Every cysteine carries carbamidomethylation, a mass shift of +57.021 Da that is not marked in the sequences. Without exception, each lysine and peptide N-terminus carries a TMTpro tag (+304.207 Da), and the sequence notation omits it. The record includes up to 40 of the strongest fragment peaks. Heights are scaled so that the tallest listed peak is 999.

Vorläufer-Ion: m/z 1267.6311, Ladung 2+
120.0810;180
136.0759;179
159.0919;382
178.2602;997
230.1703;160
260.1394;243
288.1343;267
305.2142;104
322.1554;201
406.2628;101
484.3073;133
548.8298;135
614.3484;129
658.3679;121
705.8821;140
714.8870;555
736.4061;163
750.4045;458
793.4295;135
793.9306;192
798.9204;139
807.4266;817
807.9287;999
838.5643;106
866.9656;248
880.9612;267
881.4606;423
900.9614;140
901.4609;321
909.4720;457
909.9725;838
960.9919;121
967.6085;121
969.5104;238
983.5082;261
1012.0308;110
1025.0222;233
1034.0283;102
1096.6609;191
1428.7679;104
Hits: {"TKEEMSNANFGFTWYT": "99%"}
Elemental formula: C103[13C]14H170N22[15N]4O34S
Precursor mass error: +1.3 ppm
Bond coverage: 9 of 15
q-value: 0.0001
Species: Mus musculus
Neutral mass: 2533.248 Da
Peaks accounted for: b1 (406.2628), b2 (838.5643), b3 (967.6085), b4 (1096.6609), b7 (1428.7679), b8++ (750.4045), b9++ (807.4266), b10++ (880.9612), b11++ (909.4720), b9-NH3++ (798.9204), b11-NH3++ (900.9614), b13-NH3++ (1025.0222), immonium F (120.0810), immonium Y (136.0759), immonium W (159.0919), tag ion (305.2142), b9++ isotope (807.9287), b10++ isotope (881.4606), b11++ isotope (909.9725)

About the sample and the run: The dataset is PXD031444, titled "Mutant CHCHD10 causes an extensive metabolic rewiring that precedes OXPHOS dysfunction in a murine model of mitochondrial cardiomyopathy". Taxon: Mus musculus. Conditions of this sample: material: heart. Protein digestion was performed with trypsin. Recorded with HCD fragmentation (instrument: Orbitrap Fusion Lumos).